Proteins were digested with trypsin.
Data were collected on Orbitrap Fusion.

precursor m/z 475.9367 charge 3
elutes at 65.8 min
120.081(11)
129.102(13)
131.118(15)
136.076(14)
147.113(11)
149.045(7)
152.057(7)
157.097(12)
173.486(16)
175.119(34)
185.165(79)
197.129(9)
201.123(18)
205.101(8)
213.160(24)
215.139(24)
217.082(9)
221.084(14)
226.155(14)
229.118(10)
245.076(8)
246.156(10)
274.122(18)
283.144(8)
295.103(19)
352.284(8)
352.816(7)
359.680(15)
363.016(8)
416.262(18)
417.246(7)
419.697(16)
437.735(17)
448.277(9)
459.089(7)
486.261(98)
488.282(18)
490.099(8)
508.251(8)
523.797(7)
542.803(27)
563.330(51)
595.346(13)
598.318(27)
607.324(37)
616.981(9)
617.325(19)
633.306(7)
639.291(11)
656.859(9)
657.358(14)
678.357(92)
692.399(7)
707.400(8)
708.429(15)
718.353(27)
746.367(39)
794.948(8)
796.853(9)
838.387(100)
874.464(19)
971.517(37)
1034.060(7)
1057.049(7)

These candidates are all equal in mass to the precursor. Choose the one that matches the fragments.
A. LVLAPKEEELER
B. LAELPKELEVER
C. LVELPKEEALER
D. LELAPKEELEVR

C (LVELPKEEALER). For the b and y ions, the match counts are 5 for A, 2 for B, 13 for C and 2 for D.

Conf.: 99%
Fragment matches: 175.119 -> y1 | 185.165 -> a2 | 213.160 -> b2 | 417.246 -> y3 | 437.735 -> y7++ | 486.261 -> y8++ | 488.282 -> y4 | 542.803 -> y9++ | 598.318 -> y10-H2O++ | 607.324 -> y10++ | 617.325 -> y5 | 656.859 -> y11++ | 657.358 -> y11++ isotope | 746.367 -> y6 | 874.464 -> y7 | 971.517 -> y8